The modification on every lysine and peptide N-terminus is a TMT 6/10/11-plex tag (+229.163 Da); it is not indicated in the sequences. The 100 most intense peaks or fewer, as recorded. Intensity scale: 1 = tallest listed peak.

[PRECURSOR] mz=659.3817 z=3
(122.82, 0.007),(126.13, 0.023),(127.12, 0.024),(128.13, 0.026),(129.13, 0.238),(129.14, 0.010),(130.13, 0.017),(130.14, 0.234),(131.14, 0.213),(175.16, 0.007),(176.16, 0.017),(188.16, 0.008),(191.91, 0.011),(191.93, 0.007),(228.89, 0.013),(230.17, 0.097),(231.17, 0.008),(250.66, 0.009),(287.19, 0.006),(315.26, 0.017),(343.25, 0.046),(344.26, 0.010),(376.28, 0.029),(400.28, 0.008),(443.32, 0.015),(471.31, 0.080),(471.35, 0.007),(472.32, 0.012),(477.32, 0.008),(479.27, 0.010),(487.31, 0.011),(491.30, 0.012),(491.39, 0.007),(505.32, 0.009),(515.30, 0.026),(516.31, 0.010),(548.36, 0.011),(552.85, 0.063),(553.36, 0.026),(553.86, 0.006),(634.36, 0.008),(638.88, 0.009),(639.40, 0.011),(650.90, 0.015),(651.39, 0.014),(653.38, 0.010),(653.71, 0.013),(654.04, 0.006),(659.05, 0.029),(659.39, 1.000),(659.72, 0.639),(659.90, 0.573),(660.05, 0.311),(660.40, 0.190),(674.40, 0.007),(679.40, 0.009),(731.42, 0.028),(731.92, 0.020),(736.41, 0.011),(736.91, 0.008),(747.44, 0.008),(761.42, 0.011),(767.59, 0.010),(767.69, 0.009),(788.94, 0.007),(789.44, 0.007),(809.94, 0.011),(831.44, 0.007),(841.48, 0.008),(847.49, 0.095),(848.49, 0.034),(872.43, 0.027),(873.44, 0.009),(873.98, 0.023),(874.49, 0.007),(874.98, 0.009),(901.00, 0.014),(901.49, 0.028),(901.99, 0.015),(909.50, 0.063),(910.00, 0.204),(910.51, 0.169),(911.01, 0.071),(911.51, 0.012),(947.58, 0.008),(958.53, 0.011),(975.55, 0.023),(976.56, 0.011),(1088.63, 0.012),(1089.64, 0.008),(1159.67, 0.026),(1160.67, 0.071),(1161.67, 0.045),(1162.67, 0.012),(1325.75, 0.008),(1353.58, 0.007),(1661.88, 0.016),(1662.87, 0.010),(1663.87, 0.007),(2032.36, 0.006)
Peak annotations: 129.13 is tag reporter, 130.14 is tag reporter, 131.14 is tag reporter, 230.17 is cleaved tag, 552.85 is y5(2+), 376.28 is y1, 731.42 is y9(2+), 872.43 is b7, 515.30 is b3, 128.13 is tag reporter, 553.36 is y5(2+) M+1, 127.12 is tag reporter, 126.13 is tag reporter, 731.92 is y9(2+) M+1, 130.13 is tag reporter, 653.71 is precursor-18(3+) M+1, 736.41 is b10(2+), 487.31 is a3, 516.31 is b3 M+1, 653.38 is precursor-18(3+), 129.14 is tag reporter, 505.32 is y2, 873.44 is b7 M+1, 638.88 is y7(2+), 231.17 is cleaved tag M+1, 747.44 is y4, 634.36 is y3, 736.91 is b10(2+) M+1, 1325.75 is b9-17, 400.28 is b2, 789.44 is y10(2+) M+1, 674.40 is y8(2+), 788.94 is y10(2+), 287.19 is b1, 654.04 is precursor-18(3+) M+2, 553.86 is y5(2+) M+2
Sequences that fit:
  GIDNAGDKLQ[Deamidated]EK [almost certain]
Modifications: deamidation on Q10
Molecular formula: C77[13C]12H149N18[15N]3O28
Precursor error: +1.9 ppm
Share of listed intensity explained: 23%
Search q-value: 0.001
Source protein: Uncharacterized protein (CYJ91_04100, A0A370MSW5)
Position in protein: 32-43
Observed mass: 1975.123 Da
Residues whose order the peaks leave open: G6-D7

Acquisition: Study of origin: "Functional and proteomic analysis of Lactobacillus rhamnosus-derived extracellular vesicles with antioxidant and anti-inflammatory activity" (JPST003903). Taxon: Lacticaseibacillus rhamnosus. Conditions of this sample: strain: BS-Pro-8 (KCTC 15876BP); material: bacterial vesicles (extracellular vesicles and cell-derived vesicles, pooled); method: TMT 6-plex, nano-LC C18, Orbitrap Exploris 480; tmt channels: extracellular vesicles and cell-derived vesicles. Protease: trypsin. Precursors were fragmented using HCD.